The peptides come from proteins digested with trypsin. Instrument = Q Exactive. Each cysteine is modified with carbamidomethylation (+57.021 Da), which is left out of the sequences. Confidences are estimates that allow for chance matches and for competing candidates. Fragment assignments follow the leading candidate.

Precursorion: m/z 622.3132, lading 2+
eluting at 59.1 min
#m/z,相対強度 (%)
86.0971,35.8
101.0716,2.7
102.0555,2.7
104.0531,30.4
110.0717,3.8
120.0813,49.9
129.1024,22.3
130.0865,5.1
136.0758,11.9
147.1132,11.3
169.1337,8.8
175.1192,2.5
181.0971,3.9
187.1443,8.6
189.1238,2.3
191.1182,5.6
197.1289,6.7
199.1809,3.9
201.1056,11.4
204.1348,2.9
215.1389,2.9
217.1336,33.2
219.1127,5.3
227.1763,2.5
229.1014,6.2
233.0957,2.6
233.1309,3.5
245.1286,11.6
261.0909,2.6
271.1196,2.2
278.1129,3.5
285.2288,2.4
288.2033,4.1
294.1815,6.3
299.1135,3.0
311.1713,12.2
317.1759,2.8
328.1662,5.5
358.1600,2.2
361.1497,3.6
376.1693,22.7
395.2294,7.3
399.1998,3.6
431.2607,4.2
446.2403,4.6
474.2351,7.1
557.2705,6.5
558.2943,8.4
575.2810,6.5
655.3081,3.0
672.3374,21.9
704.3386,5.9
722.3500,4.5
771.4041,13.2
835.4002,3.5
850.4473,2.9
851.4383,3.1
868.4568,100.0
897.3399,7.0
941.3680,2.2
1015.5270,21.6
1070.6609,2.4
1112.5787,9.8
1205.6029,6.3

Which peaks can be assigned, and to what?
147.1132	y1 +K
294.1815	y2 +F
395.2294	y3 +T
558.2943	y4 +Y
672.3374	y5 +N
771.4041	y6 +V
868.4568	y7 +P
1015.5270	y8 +F
1112.5787	y9 +P
229.1014	b2 +MP
376.1693	b3 +F
129.1024	y1-H2O
130.0865	y1-NH3
655.3081	y5-NH3
850.4473	y7-H2O
851.4383	y7-NH3
358.1600	b3-H2O
201.1056	a2
169.1337	internal-PV-CO
197.1289	internal-PV
217.1336	internal-PF-CO
245.1286	internal-PF
278.1129	internal-NY
311.1713	internal-PVN
474.2351	internal-PVNY
575.2810	internal-PVNYT
722.3500	internal-PVNYTF
104.0531	Imm-M
120.0813	Imm-F
136.0758	Imm-Y

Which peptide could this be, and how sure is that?
MPFPVNYTFK
Confidence: almost certain, 99%
Alternative assignments: nothing close

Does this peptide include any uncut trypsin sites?
The peptide contains none.

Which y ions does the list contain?
y1, y2, y3, y4, y5, y6, y7, y8 and y9.